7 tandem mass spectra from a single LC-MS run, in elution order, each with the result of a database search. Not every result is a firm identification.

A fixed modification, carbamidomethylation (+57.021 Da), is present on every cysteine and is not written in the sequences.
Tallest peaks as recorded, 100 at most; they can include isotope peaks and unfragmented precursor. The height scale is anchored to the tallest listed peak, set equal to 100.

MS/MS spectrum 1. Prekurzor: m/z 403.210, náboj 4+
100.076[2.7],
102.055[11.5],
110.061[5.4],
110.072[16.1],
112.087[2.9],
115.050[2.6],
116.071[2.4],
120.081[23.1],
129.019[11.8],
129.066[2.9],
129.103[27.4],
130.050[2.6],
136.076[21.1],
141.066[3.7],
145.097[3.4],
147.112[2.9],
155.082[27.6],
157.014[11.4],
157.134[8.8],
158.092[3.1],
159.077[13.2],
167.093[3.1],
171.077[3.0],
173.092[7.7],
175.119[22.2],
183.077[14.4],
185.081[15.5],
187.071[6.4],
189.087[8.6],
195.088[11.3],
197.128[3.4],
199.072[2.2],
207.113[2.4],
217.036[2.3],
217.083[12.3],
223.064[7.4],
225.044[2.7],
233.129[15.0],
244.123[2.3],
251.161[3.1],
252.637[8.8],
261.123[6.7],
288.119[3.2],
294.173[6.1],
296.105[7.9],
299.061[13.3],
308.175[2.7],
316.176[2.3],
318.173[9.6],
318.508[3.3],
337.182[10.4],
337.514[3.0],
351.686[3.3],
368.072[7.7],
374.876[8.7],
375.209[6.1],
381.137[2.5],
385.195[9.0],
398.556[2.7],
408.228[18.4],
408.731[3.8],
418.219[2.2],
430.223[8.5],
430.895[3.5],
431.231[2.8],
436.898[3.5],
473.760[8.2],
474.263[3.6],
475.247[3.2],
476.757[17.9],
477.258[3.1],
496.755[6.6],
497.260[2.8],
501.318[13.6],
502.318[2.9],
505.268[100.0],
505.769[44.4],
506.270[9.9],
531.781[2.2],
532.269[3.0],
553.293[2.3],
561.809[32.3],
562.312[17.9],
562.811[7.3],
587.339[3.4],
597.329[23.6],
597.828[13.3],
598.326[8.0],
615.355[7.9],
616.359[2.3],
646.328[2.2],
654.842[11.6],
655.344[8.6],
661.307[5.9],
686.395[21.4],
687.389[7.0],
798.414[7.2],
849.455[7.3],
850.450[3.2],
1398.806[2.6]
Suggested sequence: EATDAIGHLDRQQR
Probability correct: 90%
Ion assignments:
  505.268 y8^2
  505.769 y8^2 isotope
  561.809 y9^2
  597.329 y10^2
  175.119 y1
  408.228 y6^2
  476.757 y7^2
  562.312 y9^2 isotope
  110.072 imm(H)
  183.077 b2-18
  597.828 y10^2 isotope
  159.077 int(DA-28)
  217.083 int(TD)
  654.842 y11^2
  102.055 a1
  195.088 int(GH)
  337.182 y8^3
  506.270 y8^2 2nd isotope
  318.173 y7^3
  374.876 y9^3
  189.087 int(TD-28)
  655.344 y11^2 isotope
  598.326 y10^2 2nd isotope
  173.092 a2
  562.811 y9^2 2nd isotope
  496.755 y8-17^2
  187.071 int(DA)
  294.173 y4^2
  375.209 y9^3 isotope
  408.731 y6^2 isotope
  436.898 y11^3
  587.339 y4
  318.508 y7^3 isotope
  351.686 y5^2
  288.119 int(ATD)
  158.092 y1-17
  477.258 y7^2 isotope
  167.093 int(GH-28)
  337.514 y8^3 isotope
  112.087 imm(R-17)
  497.260 y8-17^2 isotope
  308.175 int(IGH)
  398.556 y10^3
  553.293 y9-17^2
  646.328 y11-17^2
  199.072 int(TD-18)

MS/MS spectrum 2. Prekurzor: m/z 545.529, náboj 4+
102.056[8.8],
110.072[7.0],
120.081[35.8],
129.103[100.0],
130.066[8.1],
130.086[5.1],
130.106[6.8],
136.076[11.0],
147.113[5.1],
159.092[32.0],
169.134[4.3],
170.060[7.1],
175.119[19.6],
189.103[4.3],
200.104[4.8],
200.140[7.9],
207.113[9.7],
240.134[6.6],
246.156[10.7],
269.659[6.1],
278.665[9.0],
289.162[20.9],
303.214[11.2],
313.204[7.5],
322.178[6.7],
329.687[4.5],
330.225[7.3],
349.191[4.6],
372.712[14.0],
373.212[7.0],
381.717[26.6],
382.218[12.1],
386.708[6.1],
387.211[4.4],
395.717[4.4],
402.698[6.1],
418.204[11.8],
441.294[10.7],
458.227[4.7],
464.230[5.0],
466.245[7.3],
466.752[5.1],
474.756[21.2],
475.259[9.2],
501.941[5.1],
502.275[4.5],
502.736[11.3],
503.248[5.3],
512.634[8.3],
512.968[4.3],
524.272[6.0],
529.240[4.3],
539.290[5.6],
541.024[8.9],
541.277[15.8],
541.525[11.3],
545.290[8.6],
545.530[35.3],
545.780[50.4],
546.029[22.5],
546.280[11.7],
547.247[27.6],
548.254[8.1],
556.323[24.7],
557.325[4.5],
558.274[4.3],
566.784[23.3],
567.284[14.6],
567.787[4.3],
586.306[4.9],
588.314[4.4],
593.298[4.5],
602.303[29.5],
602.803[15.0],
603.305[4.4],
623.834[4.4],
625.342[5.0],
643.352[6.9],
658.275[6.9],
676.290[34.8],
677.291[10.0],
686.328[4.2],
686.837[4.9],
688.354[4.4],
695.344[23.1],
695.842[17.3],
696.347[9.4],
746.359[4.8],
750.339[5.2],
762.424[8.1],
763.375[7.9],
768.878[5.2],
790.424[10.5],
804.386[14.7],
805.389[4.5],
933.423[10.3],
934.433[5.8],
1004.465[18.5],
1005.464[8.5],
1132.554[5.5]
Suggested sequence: RVGKDSFWAKAEKEEENR
Probability correct: 99%
Ion assignments:
  545.780 precursor^4 isotope
  120.081 imm(F)
  545.530 precursor^4
  676.290 y5
  159.092 imm(W)
  602.303 y10^2
  547.247 y4
  556.323 b5
  566.784 y9^2
  695.344 y11^2
  546.029 precursor^4 2nd isotope
  289.162 y2
  175.119 y1
  1004.465 y8
  695.842 y11^2 isotope
  541.277 precursor-17^4
  602.803 y10^2 isotope
  804.386 y6
  567.284 y9^2 isotope
  418.204 y3
  546.280 precursor^4 3rd isotope
  541.525 precursor-17^4 isotope
  502.736 y8^2
  441.294 b4
  790.424 b7
  933.423 y7
  677.291 y5 isotope
  696.347 y11^2 2nd isotope
  278.665 b5^2
  541.024 precursor-18^4
  102.056 imm(E)
  1005.464 y8 isotope
  548.254 y4 isotope
  762.424 a7
  200.140 int(AK)
  313.204 b3
  643.352 b6
  658.275 y5-18
  322.178 b6^2
  402.698 y6^2
  269.659 b5-18^2
  386.708 b7-18^2
  524.272 b9^2
  934.433 y7 isotope
  539.290 b5-17
  1132.554 y9
  768.878 y12^2
  501.941 b13^3
  625.342 b6-18
  686.837 y11-17^2
  458.227 int(AEKE)
  502.275 b13^3 isotope
  805.389 y6 isotope
  557.325 b5 isotope
  593.298 y10-18^2
  395.717 b7^2
  688.354 b12^2
  387.211 b7-18^2 isotope
  603.305 y10^2 2nd isotope
  623.834 b11^2
  588.314 b10^2
  567.787 y9^2 2nd isotope
  529.240 y4-18
  558.274 y9-17^2
  686.328 y11-18^2

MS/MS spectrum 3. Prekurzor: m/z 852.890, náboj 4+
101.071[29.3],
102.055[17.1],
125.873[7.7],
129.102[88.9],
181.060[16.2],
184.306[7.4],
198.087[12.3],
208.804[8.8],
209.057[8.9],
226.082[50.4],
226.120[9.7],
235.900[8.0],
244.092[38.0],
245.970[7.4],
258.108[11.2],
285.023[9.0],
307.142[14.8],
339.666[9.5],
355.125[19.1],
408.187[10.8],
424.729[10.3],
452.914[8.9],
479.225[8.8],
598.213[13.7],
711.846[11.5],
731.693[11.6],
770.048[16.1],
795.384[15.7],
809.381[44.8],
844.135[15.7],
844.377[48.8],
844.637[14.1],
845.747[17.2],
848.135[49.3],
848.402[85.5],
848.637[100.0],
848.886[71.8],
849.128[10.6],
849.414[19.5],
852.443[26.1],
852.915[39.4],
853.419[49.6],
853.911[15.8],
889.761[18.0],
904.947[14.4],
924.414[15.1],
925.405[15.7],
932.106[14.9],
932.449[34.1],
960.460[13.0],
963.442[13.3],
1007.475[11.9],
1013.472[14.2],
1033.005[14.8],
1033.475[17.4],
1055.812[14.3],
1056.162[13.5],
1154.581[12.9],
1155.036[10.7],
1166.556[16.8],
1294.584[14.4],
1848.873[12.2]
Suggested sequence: Q(+0.98)NENEEENLDKEQTGNLKQELDDKSATCK
Probability correct: 60%
Other possibilities: QNENEEENLDKEQTGN(+0.98)LKQELDDKSATCK 20%; QN(+0.98)ENEEENLDKEQTGNLKQELDDKSATCK 5%
Ion assignments for the first candidate:
  848.637 precursor-17^4
  129.102 y1-18
  848.402 precursor-18^4
  848.886 precursor-17^4 isotope
  226.082 b2-18
  809.381 y7
  244.092 b2
  101.071 imm(Q)
  355.125 b3-18
  845.747 y22^3
  102.055 a1
  1166.556 y10
  770.048 y20^3
  924.414 y8
  307.142 y2
  1033.005 y18^2
  1294.584 y11
  1055.812 y27^3
  598.213 b5-18
  731.693 y19^3
  711.846 y12^2
  258.108 int(EQ)
  408.187 y3
  479.225 y4

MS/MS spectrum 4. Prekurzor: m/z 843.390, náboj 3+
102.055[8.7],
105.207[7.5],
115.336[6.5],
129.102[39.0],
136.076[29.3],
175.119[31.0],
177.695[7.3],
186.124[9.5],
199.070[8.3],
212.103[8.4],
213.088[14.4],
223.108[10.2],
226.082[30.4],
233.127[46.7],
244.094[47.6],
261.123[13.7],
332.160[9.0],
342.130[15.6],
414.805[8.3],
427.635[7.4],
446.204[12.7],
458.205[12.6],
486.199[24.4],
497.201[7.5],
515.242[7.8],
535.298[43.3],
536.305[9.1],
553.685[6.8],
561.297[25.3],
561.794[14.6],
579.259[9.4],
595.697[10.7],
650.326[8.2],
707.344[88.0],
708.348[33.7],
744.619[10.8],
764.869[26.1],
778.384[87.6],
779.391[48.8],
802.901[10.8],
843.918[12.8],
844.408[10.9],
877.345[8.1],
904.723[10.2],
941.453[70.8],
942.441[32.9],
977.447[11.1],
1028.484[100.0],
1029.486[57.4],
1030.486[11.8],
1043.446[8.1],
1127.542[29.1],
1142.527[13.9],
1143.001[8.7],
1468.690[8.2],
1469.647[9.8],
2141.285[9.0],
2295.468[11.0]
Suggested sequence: ENPYANAGKNPDEVSYAGDNFVR with an M+1 precursor
Probability correct: 80%
Ion assignments:
  1028.484 y9
  707.344 y6
  778.384 y7
  941.453 y8
  1029.486 y9 isotope
  779.391 y7 isotope
  244.094 b2
  233.127 int(PY-28)
  535.298 y4
  708.348 y6 isotope
  175.119 y1
  226.082 b2-18
  136.076 imm(Y)
  1127.542 y10
  486.199 b4-18
  342.130 int(PDE)
  213.088 int(PD)
  1142.527 y21^2
  261.123 int(PY)
  446.204 int(NPYA)
  1030.486 y9 2nd isotope
  186.124 int(GK)
  536.305 y4 isotope
  332.160 int(PYA)
  102.055 a1
  212.103 int(NP)
  1468.690 y13
  650.326 y5

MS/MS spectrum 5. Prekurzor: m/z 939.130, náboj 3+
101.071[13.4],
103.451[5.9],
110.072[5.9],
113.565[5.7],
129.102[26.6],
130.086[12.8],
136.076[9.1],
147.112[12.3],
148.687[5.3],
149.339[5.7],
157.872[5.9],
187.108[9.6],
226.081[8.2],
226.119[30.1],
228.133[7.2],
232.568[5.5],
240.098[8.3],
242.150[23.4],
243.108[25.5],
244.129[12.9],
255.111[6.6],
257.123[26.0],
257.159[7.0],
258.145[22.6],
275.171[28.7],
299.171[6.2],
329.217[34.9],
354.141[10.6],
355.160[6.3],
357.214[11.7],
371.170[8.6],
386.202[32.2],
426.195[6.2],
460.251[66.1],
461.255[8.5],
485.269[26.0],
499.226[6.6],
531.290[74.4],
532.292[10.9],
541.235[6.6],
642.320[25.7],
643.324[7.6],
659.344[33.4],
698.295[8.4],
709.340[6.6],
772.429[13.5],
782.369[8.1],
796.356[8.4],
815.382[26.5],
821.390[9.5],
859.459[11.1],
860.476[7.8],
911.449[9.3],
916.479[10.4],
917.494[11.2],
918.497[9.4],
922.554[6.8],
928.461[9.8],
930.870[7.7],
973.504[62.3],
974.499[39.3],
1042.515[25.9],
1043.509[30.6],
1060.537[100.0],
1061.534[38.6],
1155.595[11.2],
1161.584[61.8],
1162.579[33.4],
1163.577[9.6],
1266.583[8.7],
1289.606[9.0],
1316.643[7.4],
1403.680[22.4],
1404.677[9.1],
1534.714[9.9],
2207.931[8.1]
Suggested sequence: VSGLQGSDALNIQ(+0.98)QNQTSGGSLQAGQQK
Probability correct: 90%
Other possibilities: VSGLQGSDALNIQQ(+0.98)NQTSGGSLQAGQQK 5%
Ion assignments for the first candidate:
  1060.537 y11
  531.290 y5
  460.251 y4
  973.504 y10
  1161.584 y12
  974.499 y10 isotope
  1061.534 y11 isotope
  329.217 a4
  659.344 y6
  1162.579 y12 isotope
  386.202 y3-17
  1043.509 y11-17
  226.119 b3-18
  275.171 y2
  129.102 y1-18
  815.382 b9
  257.123 int(QQ)
  485.269 b5
  1042.515 b11
  642.320 y6-17
  243.108 int(QN)
  242.150 int(LQ)
  258.145 y2-17
  1403.680 y14
  772.429 y7
  101.071 imm(Q)
  244.129 b3
  130.086 y1-17
  147.112 y1
  357.214 b4
  1155.595 b12
  859.459 y8
  532.292 y5 isotope
  916.479 y9
  928.461 b10
  1163.577 y12 2nd isotope
  187.108 b2
  911.449 b10-17
  1404.677 y14 isotope
  371.170 int(QNQ)
  461.255 y4 isotope
  643.324 y6-17 isotope
  228.133 int(LN)
  257.159 y2-18
  299.171 int(GLQ)

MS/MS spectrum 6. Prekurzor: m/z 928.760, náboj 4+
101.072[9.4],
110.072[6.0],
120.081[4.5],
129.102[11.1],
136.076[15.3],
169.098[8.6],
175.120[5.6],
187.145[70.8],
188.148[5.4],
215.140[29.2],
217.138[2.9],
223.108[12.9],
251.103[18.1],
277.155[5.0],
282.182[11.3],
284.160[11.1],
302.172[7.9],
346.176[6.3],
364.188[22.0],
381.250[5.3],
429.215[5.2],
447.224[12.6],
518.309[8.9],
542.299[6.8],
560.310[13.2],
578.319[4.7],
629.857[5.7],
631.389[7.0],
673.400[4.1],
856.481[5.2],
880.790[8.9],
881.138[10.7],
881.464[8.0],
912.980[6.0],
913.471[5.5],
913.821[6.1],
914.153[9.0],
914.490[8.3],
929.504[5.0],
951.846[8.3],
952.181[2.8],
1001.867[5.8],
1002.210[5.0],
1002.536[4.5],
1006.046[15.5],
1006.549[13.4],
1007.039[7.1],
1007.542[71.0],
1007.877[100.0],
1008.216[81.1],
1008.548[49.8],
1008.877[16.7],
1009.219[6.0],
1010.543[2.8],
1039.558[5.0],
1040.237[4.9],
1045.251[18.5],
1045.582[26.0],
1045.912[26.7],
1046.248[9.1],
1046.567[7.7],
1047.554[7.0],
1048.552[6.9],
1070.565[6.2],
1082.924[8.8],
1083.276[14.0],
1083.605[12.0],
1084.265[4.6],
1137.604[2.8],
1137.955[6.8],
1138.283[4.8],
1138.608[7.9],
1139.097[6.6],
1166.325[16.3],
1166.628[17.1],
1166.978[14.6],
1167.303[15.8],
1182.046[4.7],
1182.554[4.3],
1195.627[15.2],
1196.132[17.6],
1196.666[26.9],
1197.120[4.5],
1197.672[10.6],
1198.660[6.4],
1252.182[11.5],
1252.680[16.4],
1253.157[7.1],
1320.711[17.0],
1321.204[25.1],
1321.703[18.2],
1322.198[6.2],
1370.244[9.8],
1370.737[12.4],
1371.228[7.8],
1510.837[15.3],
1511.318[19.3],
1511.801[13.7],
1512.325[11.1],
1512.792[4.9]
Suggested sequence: TLSYLLPAIVHINHQPFLERGDGPICLVLAPTR with an M+1 precursor
Probability correct: 90%
Ion assignments:
  1007.877 y27^3 isotope
  1008.216 y27^3 2nd isotope
  1007.542 y27^3
  187.145 a2
  1008.548 y27^3 3rd isotope
  215.140 b2
  1196.666 y11
  1045.912 y28^3 2nd isotope
  1045.582 y28^3 isotope
  1321.204 y23^2 isotope
  364.188 int(LSY)
  1045.251 y28^3
  1321.703 y23^2 2nd isotope
  251.103 int(SY)
  1196.132 y21^2 isotope
  1320.711 y23^2
  1252.680 y22^2 isotope
  1166.325 y31^3
  1006.046 y18^2
  1510.837 y27^2
  136.076 imm(Y)
  1195.627 y21^2
  1006.549 y18^2 isotope
  560.310 b5-18
  223.108 int(SY-28)
  447.224 b4-18
  1370.737 y24^2 isotope
  1252.182 y22^2
  282.182 int(LPA)
  284.160 b3-18
  1197.672 y11 isotope
  1370.244 y24^2
  101.072 imm(Q)
  1046.248 y28^3 3rd isotope
  914.153 y24^3 isotope
  880.790 y23^3
  518.309 int(PAIVH)
  1082.924 y29^3
  169.098 int(PA)
  914.490 y24^3 2nd isotope
  302.172 b3
  1371.228 y24^2 2nd isotope
  346.176 int(LSY-18)
  1322.198 y23^2 3rd isotope
  913.821 y24^3
  110.072 imm(H)
  175.120 y1
  188.148 a2 isotope
  381.250 int(PAIV)
  277.155 int(YL)
  578.319 b5
  120.081 imm(F)
  673.400 b6-18

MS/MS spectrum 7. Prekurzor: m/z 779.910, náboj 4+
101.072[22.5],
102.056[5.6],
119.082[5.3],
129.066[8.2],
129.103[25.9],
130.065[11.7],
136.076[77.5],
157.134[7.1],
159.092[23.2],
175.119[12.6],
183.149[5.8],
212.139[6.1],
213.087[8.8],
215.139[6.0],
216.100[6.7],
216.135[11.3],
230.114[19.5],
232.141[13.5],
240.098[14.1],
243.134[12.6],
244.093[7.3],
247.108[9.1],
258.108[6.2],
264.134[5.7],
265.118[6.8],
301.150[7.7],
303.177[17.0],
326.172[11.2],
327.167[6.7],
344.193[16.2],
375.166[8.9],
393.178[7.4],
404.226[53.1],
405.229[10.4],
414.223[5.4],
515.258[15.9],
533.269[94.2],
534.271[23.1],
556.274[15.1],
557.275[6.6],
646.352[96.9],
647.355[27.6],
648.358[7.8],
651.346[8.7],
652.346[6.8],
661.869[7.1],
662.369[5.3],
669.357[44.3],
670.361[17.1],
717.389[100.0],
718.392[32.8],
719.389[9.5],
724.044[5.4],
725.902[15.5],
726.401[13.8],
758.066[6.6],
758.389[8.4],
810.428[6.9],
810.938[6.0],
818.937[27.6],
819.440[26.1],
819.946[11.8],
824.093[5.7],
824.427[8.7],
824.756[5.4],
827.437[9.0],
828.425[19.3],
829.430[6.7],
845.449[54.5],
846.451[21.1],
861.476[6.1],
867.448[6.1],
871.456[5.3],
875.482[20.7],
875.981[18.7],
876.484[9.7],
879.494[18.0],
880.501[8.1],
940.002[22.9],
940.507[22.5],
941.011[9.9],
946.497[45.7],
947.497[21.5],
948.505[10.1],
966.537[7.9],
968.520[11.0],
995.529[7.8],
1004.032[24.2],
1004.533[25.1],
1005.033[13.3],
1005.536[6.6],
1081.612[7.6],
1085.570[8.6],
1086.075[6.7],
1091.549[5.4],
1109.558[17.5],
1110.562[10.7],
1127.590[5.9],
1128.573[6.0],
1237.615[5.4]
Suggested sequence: KSQPDLPISKIDQWLEQYTQAIETAGR with an M+1 precursor
Probability correct: 90%
Ion assignments:
  717.389 y7
  646.352 y6
  533.269 y5
  136.076 imm(Y)
  845.449 y8
  404.226 y4
  946.497 y9
  669.357 b6
  718.392 y7 isotope
  647.355 y6 isotope
  818.937 b14^2
  819.440 b14^2 isotope
  1004.533 b17^2 isotope
  1004.032 b17^2
  159.092 imm(W)
  534.271 y5 isotope
  940.002 b16^2
  101.072 imm(Q)
  940.507 b16^2 isotope
  947.497 y9 isotope
  846.451 y8 isotope
  875.482 b15^2
  230.114 int(TQ)
  828.425 y8-17
  875.981 b15^2 isotope
  879.494 b8
  1109.558 y10
  670.361 b6 isotope
  303.177 y3
  344.193 b3
  515.258 y5-18
  725.902 b13^2
  556.274 b5
  240.098 int(EQ-18)
  726.401 b13^2 isotope
  232.141 y2
  1005.033 b17^2 2nd isotope
  175.119 y1
  243.134 int(LE)
  819.946 b14^2 2nd isotope
  216.135 b2
  326.172 int(PDL)
  1110.562 y10 isotope
  405.229 y4 isotope
  948.505 y9 2nd isotope
  941.011 b16^2 2nd isotope
  876.484 b15^2 2nd isotope
  719.389 y7 2nd isotope
  247.108 int(YT-18)
  827.437 y8-18
  375.166 int(QYT-18)
  213.087 int(PD)
  651.346 b6-18
  824.427 b21^3 isotope
  1085.570 b18^2
  129.066 int(AG)
  880.501 b8 isotope
  648.358 y6 2nd isotope
  301.150 int(TQA)
  393.178 int(QYT)
  244.093 int(DQ)
  661.869 b12^2
  810.428 b14-17^2
  265.118 int(YT)
  652.346 b6-18 isotope
  327.167 b3-17
  829.430 y8-17 isotope
  216.100 int(SQ)
  1086.075 b18^2 isotope
  1005.536 b17^2 3rd isotope
  557.275 int(QWLE)
  258.108 int(EQ)
  861.476 b8-18
  215.139 int(LE-28)
  824.093 b21^3
  102.056 imm(E)
  1091.549 y10-18
  724.044 b18^3
  414.223 y8-18^2
  1237.615 y11
  824.756 b21^3 2nd isotope
  662.369 b12^2 isotope

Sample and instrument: Species sampled: Homo sapiens. Sample conditions: material: peripheral blood mononuclear cells; treatment: inflammatory stimulation plus dexamethasone; extract: nuclear proteins; method: Q Exactive LC-MS/MS. Enzyme used for proteolysis: trypsin. The fragments were produced by HCD.